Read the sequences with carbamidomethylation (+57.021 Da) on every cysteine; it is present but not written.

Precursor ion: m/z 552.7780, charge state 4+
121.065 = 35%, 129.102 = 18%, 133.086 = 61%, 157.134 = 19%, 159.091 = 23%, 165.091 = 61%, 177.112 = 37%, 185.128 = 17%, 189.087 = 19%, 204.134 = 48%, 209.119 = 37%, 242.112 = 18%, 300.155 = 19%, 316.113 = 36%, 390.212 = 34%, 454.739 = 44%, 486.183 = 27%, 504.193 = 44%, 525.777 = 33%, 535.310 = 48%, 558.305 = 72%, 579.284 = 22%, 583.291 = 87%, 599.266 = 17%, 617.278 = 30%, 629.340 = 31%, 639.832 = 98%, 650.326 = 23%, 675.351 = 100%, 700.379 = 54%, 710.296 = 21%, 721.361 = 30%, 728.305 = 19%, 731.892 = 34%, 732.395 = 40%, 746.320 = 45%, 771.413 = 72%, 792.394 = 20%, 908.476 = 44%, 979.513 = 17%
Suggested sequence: STAEDIELALDAAHAAAPAWGK
Reliability: firm
Formula: C97H150N26O33 | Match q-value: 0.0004 | Precursor neutral mass: 2207.083 Da
What each peak is:
204.134: y2 +GK
390.212: y3 +W
558.305: y5 +PA
629.340: y6 +A
700.379: y7 +A
771.413: y8 +A
908.476: y9 +H
454.739: y9^2+
979.513: y10 +A
525.777: y11^2+ +A
583.291: y12^2+ +D
639.832: y13^2+ +L
675.351: y14^2+ +A
731.892: y15^2+ +L
650.326: y19^3+
189.087: b2 +ST
504.193: b5 +AED
617.278: b6 +I
746.320: b7 +E
129.102: y1-H2O
242.112: b3-H2O
486.183: b5-H2O
599.266: b6-H2O
728.305: b7-H2O
157.134: int LA-CO
185.128: int LA
300.155: int ALD
316.113: int AED
159.091: W immonium
732.395: y15^2+ isotope

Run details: Enzyme used for proteolysis: trypsin. Fragmentation by HCD; spectra measured on Q Exactive.